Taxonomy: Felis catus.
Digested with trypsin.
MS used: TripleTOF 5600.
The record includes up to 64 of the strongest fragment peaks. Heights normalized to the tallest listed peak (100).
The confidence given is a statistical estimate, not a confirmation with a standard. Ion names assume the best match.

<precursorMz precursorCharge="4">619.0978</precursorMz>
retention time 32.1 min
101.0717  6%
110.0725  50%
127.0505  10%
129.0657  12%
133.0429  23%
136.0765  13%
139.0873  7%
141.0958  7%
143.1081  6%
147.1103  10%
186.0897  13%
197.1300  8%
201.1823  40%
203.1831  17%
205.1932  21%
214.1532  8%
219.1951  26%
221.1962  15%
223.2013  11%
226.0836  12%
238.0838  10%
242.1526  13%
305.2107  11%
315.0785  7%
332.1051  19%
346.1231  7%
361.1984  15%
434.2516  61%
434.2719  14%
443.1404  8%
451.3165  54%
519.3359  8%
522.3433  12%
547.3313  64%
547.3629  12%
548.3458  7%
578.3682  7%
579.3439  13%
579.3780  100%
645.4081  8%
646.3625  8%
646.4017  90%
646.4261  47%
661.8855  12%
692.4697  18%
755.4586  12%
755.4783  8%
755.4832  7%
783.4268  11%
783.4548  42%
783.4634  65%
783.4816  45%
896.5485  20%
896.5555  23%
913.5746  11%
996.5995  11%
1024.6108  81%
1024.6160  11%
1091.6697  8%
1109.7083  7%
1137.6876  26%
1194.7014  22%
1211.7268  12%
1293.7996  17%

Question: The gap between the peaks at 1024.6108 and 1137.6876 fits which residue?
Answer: The gap amounts to 113.0768; the matching residue is leucine or isoleucine (L/I) at residue mass 113.0841.

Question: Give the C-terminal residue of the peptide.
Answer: K = lysine.

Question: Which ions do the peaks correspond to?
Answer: {"579.38": "y(3)", "646.40": "b(3)", "1024.61": "b(6)", "783.46": "b(4)", "547.33": "b(2)", "434.25": "b(1)", "451.32": "y(1)", "110.07": "immonium H", "1137.69": "b(7)", "133.04": "immonium C(cam)", "1194.70": "b(8)", "896.55": "b(5)", "692.47": "y(4)", "661.89": "b(9)(2+)", "129.07": "int(GA)", "305.21": "intact tag", "519.34": "a(2)", "101.07": "immonium Q"}

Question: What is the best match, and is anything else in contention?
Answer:
1) [iTRAQ8plex]-EIVHIQIGQC[Carbamidomethyl]GNQIGAK[iTRAQ8plex] | 0.99